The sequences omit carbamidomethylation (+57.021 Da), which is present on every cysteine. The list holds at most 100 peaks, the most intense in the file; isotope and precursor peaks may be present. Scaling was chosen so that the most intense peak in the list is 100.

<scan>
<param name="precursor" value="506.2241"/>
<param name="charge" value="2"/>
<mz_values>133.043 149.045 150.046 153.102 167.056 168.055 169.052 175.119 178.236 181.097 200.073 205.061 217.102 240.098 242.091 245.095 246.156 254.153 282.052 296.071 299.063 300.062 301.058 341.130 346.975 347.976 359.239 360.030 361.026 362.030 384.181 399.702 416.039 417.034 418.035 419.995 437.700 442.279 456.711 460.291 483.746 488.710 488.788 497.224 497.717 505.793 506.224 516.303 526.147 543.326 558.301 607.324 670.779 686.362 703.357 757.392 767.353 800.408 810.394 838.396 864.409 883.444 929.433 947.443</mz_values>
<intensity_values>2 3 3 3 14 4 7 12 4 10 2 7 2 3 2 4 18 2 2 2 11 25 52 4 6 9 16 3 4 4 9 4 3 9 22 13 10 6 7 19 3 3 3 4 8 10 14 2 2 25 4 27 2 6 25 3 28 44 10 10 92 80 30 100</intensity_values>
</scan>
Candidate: M[+15.9949]PCM[+15.9949]TIAR (99%)
Modified residues: oxidation on M1 and oxidation on M4; Chemical formula: C39H70N12O13S3; Calculated monoisotopic mass: 1010.4347 Da; Bonds covered: 7 of 7; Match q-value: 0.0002; Precursor neutral mass: 1010.434 Da
Interpreted peaks:
- 133.043: imm C(cam)
- 175.119: y1
- 181.097: b2-CH4SO
- 217.102: a2
- 245.095: b2
- 246.156: y2
- 341.130: b3-CH4SO
- 359.239: y3
- 384.181: y6 2+
- 442.279: y4-H2O
- 460.291: y4
- 497.224: precursor-H2O 2+
- 497.717: precursor-NH3 2+
- 506.224: precursor 2+
- 543.326: y5-CH4SO
- 607.324: y5
- 703.357: y6-CH4SO
- 767.353: y6
- 800.408: y7-CH4SO
- 864.409: y7

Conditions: The study covers Spodoptera frugiperda and Trichoplusia ni. The sample: strain: High Five; material: cells; extract: tryptic peptides, high pH reversed-phase prefractionated; method: MaxQuant Andromeda peak list, HCD FTMS. Protein digestion was performed with trypsin. Fragments with a clear isotope pattern were recalculated as singly charged ions.